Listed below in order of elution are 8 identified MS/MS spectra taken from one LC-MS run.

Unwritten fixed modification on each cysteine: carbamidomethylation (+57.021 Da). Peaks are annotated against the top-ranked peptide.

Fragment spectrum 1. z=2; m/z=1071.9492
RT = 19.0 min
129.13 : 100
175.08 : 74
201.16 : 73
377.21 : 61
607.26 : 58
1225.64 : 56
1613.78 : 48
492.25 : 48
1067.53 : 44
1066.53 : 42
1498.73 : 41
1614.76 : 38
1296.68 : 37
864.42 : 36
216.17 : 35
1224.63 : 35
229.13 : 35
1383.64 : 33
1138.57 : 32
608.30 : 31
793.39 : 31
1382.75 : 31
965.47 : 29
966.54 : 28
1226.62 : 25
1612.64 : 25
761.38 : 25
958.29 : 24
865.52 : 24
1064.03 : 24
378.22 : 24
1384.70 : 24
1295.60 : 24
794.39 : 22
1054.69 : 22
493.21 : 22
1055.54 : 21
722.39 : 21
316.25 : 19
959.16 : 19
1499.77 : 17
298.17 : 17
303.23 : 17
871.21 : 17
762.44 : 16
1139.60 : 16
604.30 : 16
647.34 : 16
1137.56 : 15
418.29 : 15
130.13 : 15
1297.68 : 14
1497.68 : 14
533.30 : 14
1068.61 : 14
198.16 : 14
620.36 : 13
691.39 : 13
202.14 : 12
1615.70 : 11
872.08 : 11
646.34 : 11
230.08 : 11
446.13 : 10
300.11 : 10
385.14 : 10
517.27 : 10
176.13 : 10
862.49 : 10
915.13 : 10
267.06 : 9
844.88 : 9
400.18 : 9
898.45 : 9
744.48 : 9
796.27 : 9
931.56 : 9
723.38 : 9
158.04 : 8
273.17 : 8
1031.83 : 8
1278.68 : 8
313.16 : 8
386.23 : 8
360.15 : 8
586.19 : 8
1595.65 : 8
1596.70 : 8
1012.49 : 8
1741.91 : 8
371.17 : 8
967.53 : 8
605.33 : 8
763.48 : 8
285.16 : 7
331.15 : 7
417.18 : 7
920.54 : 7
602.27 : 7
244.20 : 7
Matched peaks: y1 = 175.08, y3 = 377.21, y4 = 492.25, y5 = 607.26, y6 = 722.39, y7 = 793.39, y8 = 864.42, y9 = 965.47, y10 = 1066.53, y11 = 1137.56, y12 = 1224.63, y13 = 1295.60, y14 = 1382.75, y15 = 1497.68, y16 = 1612.64, y17^2 = 871.21, b2 = 229.13, b3 = 316.25, b6 = 646.34, b7 = 761.38, y2-17 = 273.17, y16-17 = 1595.65, b3-18 = 298.17, a2 = 201.16, y6 M+1 = 723.38, y8 M+1 = 865.52, y14 M+1 = 1383.64, y16-17 M+1 = 1596.70
Best match: DISSKDDSASATTAADDDSDR
ID confidence: 0.99
Theoretical neutral mass: 2141.8833 Da; Intensity explained: 40%; Backbone bonds with an ion: 18 of 20; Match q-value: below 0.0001; Organism: Toxoplasma gondii

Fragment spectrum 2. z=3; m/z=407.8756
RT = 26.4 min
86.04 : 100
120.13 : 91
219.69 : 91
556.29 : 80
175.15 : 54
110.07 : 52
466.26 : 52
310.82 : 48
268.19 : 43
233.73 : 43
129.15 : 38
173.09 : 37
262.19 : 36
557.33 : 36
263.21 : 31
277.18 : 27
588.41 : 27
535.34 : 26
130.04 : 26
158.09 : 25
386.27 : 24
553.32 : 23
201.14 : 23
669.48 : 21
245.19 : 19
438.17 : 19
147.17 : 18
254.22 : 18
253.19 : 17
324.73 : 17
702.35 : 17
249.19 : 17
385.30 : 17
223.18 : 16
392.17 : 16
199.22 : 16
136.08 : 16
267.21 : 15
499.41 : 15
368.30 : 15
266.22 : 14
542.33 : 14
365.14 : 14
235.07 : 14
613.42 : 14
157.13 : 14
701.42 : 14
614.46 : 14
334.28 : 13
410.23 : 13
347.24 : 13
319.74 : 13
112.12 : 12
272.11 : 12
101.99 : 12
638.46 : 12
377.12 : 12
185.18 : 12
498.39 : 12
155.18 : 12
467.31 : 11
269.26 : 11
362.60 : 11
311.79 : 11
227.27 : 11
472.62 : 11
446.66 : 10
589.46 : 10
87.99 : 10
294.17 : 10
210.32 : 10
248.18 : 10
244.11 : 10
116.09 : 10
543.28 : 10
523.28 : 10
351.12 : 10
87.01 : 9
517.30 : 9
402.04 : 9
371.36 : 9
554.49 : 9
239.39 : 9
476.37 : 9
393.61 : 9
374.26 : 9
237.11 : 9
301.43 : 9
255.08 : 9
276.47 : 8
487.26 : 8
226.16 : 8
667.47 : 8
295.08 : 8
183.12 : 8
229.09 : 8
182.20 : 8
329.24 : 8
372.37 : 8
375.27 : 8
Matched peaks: y1 = 175.15, y2 = 262.19, y4 = 556.29, y5 = 669.48, b3 = 329.24, b4 = 466.26, b4^2 = 233.73, b5 = 553.32, b5^2 = 277.18, y1-18 = 157.13, y2-17 = 245.19, b5-18^2 = 268.19, b2 or b7^3 = 272.11, immonium L/I = 86.04, immonium H = 110.07, immonium F = 120.13, b4 M+1 = 467.31, b5 M+1 = 554.49, y4 M+1 = 557.33
Best match: DRGHSLFFSR
ID confidence: 0.99
Theoretical neutral mass: 1220.6051 Da; Intensity explained: 37%; Backbone bonds with an ion: 6 of 9; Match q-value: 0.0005; Organism: Toxoplasma gondii

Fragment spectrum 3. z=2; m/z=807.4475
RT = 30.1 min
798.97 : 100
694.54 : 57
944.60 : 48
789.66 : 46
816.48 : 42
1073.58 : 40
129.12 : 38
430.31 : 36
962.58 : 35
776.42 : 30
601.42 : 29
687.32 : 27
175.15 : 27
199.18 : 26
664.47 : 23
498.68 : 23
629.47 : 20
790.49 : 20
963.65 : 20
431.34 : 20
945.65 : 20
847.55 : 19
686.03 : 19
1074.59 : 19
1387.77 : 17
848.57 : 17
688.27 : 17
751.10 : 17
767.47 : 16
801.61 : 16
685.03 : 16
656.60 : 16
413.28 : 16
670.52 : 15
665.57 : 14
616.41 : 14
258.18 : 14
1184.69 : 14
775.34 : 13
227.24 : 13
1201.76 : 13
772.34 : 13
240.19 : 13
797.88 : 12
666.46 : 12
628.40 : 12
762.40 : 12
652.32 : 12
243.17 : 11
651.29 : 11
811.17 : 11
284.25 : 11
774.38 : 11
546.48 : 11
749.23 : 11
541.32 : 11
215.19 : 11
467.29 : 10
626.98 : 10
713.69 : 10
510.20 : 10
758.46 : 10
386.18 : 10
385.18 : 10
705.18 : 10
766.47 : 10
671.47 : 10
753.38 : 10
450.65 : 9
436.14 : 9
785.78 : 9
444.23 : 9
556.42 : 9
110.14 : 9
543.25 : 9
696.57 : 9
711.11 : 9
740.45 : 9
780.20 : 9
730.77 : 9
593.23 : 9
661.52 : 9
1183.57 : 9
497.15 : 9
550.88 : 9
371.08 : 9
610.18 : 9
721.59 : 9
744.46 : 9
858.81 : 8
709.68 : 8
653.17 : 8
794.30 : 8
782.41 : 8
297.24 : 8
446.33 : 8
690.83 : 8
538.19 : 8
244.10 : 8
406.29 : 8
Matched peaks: y1 = 175.15, y4 = 430.31, y6 = 616.41, y7 = 687.32, y8 = 816.48, y9 = 944.60, y10 = 1073.58, y11 = 1201.76, y11^2 = 601.42, y13 = 1387.77, y13^2 = 694.54, y14^2 = 751.10, b2 = 227.24, b3 = 284.25, b4 = 413.28, b5 = 541.32, b11 = 1184.69, b6-18 = 652.32, a2 = 199.18, a4 = 385.18, y9 M+1 = 945.65, y10 M+1 = 1074.59
Best match: LLGEKEKEAADLAAR
ID confidence: 0.99
Theoretical neutral mass: 1612.8784 Da; Intensity explained: 32%; Backbone bonds with an ion: 11 of 14; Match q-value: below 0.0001; Organism: Toxoplasma gondii

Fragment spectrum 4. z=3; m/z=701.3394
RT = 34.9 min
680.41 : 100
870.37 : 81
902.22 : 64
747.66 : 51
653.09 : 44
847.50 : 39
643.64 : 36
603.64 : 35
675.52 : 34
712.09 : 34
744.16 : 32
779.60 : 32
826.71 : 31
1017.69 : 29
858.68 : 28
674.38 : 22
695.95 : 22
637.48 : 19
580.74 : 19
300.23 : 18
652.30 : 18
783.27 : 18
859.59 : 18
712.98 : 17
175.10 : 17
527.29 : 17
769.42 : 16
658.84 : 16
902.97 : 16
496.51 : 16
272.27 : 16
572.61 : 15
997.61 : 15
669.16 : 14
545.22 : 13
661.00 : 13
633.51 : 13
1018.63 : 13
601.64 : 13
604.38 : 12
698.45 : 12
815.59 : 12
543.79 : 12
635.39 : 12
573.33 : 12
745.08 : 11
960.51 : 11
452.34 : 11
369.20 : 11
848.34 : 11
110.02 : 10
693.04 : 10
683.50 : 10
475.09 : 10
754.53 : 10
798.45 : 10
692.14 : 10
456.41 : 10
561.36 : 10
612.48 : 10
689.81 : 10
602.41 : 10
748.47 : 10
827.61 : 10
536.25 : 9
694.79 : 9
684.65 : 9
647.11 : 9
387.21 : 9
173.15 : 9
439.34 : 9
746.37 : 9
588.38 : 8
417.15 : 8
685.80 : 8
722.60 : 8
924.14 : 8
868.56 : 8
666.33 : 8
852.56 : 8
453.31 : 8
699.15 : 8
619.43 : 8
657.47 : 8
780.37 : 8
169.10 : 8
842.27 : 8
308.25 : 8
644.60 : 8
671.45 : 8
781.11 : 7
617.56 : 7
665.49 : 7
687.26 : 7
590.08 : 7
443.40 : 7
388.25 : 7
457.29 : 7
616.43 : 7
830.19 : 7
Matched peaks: y1 = 175.10, y4 = 588.38, y9 = 1017.69, y12^2 = 647.11, y13^2 = 675.52, y14^2 = 744.16, y15^2 = 779.60, y17^2 = 858.68, y18^2 = 902.22, b3 = 300.23, b4 = 387.21, b7 = 616.43, b16^2 = 722.60, b20^3 = 643.64, y6-18 = 754.53, b2-18 = 169.10, b6-18 = 527.29, a3 = 272.27, b6 or y10^2 = 545.22, immonium H = 110.02, y9 M+1 = 1018.63
Best match: [Acetyl]-SGLSSAAHGGM[Oxidation]AASSLAEQRR
ID confidence: 0.99
Theoretical neutral mass: 2100.9971 Da; Intensity explained: 26%; Backbone bonds with an ion: 10 of 20; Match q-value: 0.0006; Organism: Toxoplasma gondii

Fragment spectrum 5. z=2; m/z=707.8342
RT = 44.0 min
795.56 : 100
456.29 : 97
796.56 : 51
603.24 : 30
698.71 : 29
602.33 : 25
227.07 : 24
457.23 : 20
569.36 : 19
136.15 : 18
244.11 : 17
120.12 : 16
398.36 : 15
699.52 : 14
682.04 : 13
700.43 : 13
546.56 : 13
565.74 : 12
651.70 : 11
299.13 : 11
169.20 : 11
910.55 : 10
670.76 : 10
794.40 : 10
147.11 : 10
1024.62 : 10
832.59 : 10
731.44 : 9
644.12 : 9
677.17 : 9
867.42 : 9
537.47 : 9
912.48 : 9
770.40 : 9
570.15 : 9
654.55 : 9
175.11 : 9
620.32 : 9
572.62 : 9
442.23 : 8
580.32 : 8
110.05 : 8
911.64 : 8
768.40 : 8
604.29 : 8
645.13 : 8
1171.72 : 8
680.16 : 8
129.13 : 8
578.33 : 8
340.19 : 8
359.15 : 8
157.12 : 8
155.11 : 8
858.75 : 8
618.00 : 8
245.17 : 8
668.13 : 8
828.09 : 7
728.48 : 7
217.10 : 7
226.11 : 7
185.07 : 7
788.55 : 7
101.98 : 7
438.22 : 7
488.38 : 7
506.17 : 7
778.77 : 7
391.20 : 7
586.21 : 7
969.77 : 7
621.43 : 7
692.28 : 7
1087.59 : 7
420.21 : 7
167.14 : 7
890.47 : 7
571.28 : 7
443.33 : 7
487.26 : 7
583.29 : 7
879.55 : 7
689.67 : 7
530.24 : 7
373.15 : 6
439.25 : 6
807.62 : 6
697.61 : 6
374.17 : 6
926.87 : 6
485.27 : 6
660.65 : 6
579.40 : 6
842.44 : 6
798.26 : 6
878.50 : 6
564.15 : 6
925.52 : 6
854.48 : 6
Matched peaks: y1 = 175.11, y4 = 456.29, y5 = 569.36, y7 = 795.56, y7^2 = 398.36, y8 = 910.55, y9 = 1024.62, y10 = 1171.72, y11^2 = 644.12, b2 = 244.11, b3 = 391.20, b5 = 620.32, y1-18 = 157.12, y4-18 = 438.22, b2-18 = 226.11, b2-17 = 227.07, b3-18 = 373.15, b4-18 = 487.26, b4-17 = 488.38, b5-18 = 602.33, b5-17 = 603.24, immonium F = 120.12, y4 M+1 = 457.23, b5-17 M+1 = 604.29, y7 M+1 = 796.56
Best match: QDFNDPELPPSR
ID confidence: 0.99
Theoretical neutral mass: 1413.6525 Da; Intensity explained: 45%; Backbone bonds with an ion: 8 of 11; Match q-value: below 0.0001; Organism: Toxoplasma gondii

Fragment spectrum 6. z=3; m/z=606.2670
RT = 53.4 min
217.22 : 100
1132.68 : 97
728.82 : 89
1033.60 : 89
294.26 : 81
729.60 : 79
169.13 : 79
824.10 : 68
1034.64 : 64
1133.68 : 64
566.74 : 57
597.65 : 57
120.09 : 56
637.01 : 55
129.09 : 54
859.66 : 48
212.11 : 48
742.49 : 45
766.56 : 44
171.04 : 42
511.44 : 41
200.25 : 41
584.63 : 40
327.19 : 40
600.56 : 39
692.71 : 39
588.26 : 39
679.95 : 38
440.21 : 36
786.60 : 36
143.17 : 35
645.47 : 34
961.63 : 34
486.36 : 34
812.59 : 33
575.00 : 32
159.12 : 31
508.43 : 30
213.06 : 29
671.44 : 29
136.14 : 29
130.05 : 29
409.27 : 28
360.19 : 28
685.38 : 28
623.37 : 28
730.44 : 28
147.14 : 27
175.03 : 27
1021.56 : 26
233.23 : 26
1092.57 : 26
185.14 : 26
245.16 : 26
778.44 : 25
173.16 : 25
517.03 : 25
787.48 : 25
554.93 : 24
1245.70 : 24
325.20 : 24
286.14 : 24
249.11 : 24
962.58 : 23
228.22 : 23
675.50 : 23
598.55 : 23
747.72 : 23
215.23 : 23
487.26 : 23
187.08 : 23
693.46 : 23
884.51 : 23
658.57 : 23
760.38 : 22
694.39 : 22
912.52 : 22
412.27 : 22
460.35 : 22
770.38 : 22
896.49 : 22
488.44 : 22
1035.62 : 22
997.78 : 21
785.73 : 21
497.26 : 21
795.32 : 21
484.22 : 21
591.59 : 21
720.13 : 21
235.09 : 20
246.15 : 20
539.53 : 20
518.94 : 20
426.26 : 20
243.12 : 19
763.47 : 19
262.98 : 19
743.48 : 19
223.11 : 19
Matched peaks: y1 = 147.14, y2 = 294.26, y3 = 409.27, y4 = 508.43, y5 = 623.37, y7 = 884.51, y8 = 1021.56, y9 = 1092.57, y11^2 = 692.71, y12^2 = 766.56, y13^2 = 824.10, y14^2 = 859.66, b2 = 171.04, b3 = 286.14, b10^2 = 597.65, y1-18 = 129.09, a2 = 143.17, y8^2 or y12^3 = 511.44, parent-18^3 = 600.56, immonium F = 120.09, immonium Y = 136.14
Best match: VADFYEAHCTDVDFK
ID confidence: 0.99
Theoretical neutral mass: 1815.7774 Da; Intensity explained: 25%; Backbone bonds with an ion: 12 of 14; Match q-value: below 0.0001; Organism: Toxoplasma gondii

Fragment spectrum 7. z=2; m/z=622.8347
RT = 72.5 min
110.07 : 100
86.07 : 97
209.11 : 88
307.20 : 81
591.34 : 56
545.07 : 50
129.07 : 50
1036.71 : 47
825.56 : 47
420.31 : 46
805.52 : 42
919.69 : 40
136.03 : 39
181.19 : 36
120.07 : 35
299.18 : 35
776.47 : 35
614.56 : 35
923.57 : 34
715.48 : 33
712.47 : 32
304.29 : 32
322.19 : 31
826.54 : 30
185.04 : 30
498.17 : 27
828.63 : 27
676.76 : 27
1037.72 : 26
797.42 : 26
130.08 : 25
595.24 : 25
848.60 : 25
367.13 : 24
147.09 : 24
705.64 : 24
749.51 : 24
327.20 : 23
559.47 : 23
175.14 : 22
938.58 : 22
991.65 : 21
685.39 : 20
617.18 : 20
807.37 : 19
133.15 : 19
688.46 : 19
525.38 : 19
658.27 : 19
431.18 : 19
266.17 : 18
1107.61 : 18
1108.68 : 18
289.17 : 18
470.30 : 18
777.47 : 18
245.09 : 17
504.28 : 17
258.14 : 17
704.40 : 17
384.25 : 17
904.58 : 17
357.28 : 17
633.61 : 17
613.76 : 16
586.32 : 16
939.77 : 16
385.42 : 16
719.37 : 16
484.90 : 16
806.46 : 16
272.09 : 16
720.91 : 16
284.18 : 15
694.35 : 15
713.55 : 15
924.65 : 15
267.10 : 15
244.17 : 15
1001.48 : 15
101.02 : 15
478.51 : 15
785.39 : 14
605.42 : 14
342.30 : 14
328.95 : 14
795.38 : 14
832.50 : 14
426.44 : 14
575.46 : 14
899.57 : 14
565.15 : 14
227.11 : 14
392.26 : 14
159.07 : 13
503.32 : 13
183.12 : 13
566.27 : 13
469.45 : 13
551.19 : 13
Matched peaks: y1 = 147.09, y2 = 307.20, y3 = 420.31, y5 = 719.37, y6 = 776.47, y7 = 923.57, y8 = 1036.71, y9 = 1107.61, b2 = 209.11, b3 = 322.19, b4 = 469.45, b6 = 712.47, b7 = 825.56, b8 = 938.58, y2-18 = 289.17, b3-18 = 304.29, a2 = 181.19, immonium L/I = 86.07, immonium F = 120.07, immonium W = 159.07, b6 M+1 = 713.55, y6 M+1 = 777.47, b7 M+1 = 826.54, y7 M+1 = 924.65, b8 M+1 = 939.77, y8 M+1 = 1037.72
Best match: HALFGWIICK
ID confidence: 0.99
Theoretical neutral mass: 1243.6536 Da; Intensity explained: 35%; Backbone bonds with an ion: 9 of 9; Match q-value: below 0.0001; Organism: Toxoplasma gondii

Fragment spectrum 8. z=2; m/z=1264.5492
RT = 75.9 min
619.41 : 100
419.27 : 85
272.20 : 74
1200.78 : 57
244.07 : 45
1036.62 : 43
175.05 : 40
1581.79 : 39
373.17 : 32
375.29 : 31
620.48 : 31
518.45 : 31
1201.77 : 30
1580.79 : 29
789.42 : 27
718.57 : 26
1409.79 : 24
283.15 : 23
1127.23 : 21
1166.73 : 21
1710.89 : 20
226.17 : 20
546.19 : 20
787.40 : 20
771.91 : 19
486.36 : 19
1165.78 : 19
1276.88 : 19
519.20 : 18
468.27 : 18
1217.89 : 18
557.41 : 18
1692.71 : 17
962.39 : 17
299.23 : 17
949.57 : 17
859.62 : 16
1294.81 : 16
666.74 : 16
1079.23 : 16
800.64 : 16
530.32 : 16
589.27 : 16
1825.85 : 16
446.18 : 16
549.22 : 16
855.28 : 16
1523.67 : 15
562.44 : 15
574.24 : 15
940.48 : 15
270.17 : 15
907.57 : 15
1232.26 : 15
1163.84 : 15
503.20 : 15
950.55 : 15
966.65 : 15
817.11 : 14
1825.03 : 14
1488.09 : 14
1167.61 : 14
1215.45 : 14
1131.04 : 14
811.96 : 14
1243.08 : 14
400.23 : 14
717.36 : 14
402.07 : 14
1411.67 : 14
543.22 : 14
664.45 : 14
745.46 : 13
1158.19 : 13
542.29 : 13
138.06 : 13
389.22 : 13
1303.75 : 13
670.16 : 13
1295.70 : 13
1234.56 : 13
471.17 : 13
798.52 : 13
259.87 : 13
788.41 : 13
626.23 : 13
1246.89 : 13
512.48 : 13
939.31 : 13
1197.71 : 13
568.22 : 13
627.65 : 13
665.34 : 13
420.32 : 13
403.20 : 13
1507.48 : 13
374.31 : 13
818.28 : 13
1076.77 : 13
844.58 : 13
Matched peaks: y1 = 175.05, y2 = 272.20, y3 = 419.27, y4 = 518.45, y5 = 619.41, y6 = 718.57, y7 = 789.42, y8 = 949.57, y9 = 1036.62, y10 = 1165.78, y11 = 1294.81, y12 = 1409.79, y13 = 1523.67, y14 = 1580.79, y16 = 1825.03, b3 = 299.23, b5 = 557.41, b11 = 1234.56, a4 = 400.23, y3 M+1 = 420.32, y5 M+1 = 620.48, y11 M+1 = 1295.70, y16 M+1 = 1825.85
Best match: ALNEEFDEGNDEESCAVTVFPR
ID confidence: 0.99
Theoretical neutral mass: 2527.0809 Da; Intensity explained: 35%; Backbone bonds with an ion: 17 of 21; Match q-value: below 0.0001; Organism: Toxoplasma gondii

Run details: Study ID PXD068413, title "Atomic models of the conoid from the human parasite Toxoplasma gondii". Biological source: Toxoplasma gondii. The digest was prepared with trypsin. Data were collected on Orbitrap Eclipse. MS2 resolution: low (0.5 m/z tolerance).